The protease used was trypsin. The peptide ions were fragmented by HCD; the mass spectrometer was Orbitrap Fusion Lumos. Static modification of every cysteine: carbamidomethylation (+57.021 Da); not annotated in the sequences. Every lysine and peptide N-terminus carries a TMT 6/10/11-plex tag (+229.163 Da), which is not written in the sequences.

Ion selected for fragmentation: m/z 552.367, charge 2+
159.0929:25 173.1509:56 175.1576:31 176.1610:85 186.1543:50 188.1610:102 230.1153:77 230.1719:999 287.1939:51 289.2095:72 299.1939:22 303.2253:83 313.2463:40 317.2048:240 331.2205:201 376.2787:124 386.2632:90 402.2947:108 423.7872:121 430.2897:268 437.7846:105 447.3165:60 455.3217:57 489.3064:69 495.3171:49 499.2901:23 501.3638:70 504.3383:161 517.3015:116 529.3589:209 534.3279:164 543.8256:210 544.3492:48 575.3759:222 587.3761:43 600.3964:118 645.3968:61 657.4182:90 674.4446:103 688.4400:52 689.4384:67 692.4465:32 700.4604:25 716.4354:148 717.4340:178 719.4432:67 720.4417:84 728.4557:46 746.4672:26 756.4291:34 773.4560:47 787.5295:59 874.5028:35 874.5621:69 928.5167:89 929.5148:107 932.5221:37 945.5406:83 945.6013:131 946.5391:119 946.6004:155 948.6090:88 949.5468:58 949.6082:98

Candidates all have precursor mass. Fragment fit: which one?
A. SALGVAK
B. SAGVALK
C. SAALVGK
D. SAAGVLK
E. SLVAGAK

Answer: E

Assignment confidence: 0.99
Fragment annotation: cleaved tag = 230.1719, a1 = 289.2095, b1 = 317.2048, y1 = 376.2787, a2 = 402.2947, b2 = 430.2897, y2 = 447.3165, a3 = 501.3638, y3 = 504.3383, b3 = 529.3589, y4 = 575.3759, b4 = 600.3964, b5 = 657.4182, y5 = 674.4446, a6 = 700.4604, b6 = 728.4557, y6 = 787.5295